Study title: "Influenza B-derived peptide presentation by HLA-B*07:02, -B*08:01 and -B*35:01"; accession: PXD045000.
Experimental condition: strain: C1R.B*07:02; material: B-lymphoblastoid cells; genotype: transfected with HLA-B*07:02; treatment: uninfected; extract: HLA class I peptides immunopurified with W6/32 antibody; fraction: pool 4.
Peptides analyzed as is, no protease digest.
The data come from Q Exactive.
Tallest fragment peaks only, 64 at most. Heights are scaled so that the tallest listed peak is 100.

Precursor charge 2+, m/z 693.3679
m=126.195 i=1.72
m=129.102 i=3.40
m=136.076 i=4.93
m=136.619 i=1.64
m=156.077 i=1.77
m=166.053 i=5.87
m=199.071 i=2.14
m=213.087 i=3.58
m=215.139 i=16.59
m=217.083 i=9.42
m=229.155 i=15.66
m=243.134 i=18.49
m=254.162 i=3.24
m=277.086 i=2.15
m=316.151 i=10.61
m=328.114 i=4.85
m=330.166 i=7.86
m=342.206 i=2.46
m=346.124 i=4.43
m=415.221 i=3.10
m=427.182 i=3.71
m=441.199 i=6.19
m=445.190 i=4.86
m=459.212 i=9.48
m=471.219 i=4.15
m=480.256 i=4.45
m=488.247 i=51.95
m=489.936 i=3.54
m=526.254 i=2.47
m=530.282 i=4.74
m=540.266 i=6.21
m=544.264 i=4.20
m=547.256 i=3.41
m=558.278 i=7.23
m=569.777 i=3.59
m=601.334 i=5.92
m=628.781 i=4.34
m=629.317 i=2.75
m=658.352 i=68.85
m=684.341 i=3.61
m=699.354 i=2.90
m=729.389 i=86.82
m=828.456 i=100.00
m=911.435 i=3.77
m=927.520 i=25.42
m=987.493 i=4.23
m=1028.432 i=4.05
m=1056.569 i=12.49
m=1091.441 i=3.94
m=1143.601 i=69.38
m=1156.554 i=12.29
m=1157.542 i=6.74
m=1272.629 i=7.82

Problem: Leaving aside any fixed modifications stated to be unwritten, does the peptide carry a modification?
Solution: No modification to report.

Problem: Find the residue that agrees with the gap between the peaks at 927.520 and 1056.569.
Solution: The distance between the peaks is 129.049, which fits the residue mass of glutamate (E), 129.043.

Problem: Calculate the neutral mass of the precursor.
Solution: It is 1384.721 Da, since (m/z − 1.00728) × 2 gives that value.

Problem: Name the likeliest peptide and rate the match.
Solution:
1. IESEVVAGIPRTD - very strong, 99%

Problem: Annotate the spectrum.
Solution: 215.139 a2, 217.083 y2-18, 243.134 b2, 254.162 PR internal, 316.151 SEV internal, 328.114 ESE-18 internal, 330.166 b3, 346.124 ESE internal, 415.221 SEVV internal, 441.199 b4-18, 445.190 ESEV internal, 459.212 b4, 471.219 y4-17, 488.247 y4, 530.282 a5, 540.266 b5-18, 558.278 b5, 601.334 y5, 658.352 y6, 729.389 y7, 828.456 y8, 927.520 y9, 1056.569 y10, 1143.601 y11

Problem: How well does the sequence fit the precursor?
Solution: Theory gives m/z 693.3672; the error is then +1.0 ppm.

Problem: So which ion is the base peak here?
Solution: m/z 828.456 is labelled y8, which refers to the last 8 residues (VAGIPRTD), charge 1+.

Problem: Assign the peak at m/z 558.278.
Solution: m/z 558.278 represents b5, namely the first 5 residues (IESEV), charge 1+.